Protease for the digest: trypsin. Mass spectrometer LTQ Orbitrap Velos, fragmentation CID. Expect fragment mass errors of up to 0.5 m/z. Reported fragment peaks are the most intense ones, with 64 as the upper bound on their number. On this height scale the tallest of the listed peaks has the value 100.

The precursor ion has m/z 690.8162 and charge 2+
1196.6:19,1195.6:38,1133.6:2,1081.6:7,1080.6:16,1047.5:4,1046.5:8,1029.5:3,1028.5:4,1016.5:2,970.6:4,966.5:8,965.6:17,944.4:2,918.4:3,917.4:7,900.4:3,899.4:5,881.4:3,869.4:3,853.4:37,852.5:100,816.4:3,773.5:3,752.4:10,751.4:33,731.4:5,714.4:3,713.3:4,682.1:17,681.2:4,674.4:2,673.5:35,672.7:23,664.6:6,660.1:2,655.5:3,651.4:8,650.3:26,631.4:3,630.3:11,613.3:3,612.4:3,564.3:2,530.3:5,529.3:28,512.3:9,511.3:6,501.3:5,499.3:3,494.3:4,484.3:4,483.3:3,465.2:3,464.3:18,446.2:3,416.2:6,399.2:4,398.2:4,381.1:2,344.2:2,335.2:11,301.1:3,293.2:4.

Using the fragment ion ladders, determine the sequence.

Since the precursor at m/z 690.8162 has charge 2+, its neutral mass is 1379.618 Da.

The y-ion series, read from the C-terminus, with a start of 19.018 (water plus a proton):
y? 335.2: +316.2 = an unassigned stretch
y? 464.3: +129.1 = E
y? 650.3: +186.0 = W
y? 751.4: +101.1 = T
y? 852.5: +101.1 = T
y? 965.6: +113.1 = L/I
y? 1080.6: +115.0 = D
y? 1195.6: +115.0 = D
End of the y ladder to MH+: 185.0 = perhaps A + N, or G + K/Q (order unknown)

Reading from the N-terminal end, the b series starts at a proton (1.007):
b? 301.1: +300.1 = perhaps H + Y, or N + W (order unknown)
b? 416.2: +115.1 = D
b? 529.3: +113.1 = L/I
b? 630.3: +101.0 = T
b? 731.4: +101.1 = T
b? 917.4: +186.0 = W
b? 1046.5: +129.1 = E
b? 1133.6: +87.1 = S
Step from the last b ion to MH+ less water: 229.0 = perhaps D + N, or K/Q + T (order unknown)

These singly charged ions give only part of the sequence: <gap 185.0>DDLTTWES<gap 229.0>. L = Leu or Ile.

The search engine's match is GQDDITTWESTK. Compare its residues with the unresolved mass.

GQ accounts for the 185.0 gap (calc. 185.080).
TK accounts for the 229.0 gap (calc. 229.143).
Whole peptide: calculated 1379.620 Da, measured 1379.618.

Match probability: 99%
Peak identities: 852.5 = y7, 1195.6 = y10, 853.4 = y7 isotope, 751.4 = y6, 529.3 = b5, 650.3 = y5, 1196.6 = y10 isotope, 464.3 = y4, 965.6 = y8, 682.1 = parent-H2O++, 1080.6 = y9, 335.2 = y3, 630.3 = b6, 752.4 = y6 isotope, 512.3 = b5-NH3, 651.4 = y5 isotope, 1046.5 = b9, 966.5 = y8 isotope, 917.4 = b8, 1081.6 = y9 isotope, 511.3 = b5-H2O, 416.2 = b4, 899.4 = b8-H2O, 530.3 = b5 isotope, 501.3 = a5, 731.4 = b7, 713.3 = b7-H2O, 1028.5 = b9-H2O, 398.2 = b4-H2O, 1047.5 = b9 isotope, 612.4 = b6-H2O, 446.2 = y4-H2O, 465.2 = y4 isotope, 483.3 = y8++, 301.1 = b3, 918.4 = b8 isotope, 631.4 = b6 isotope, 1133.6 = b10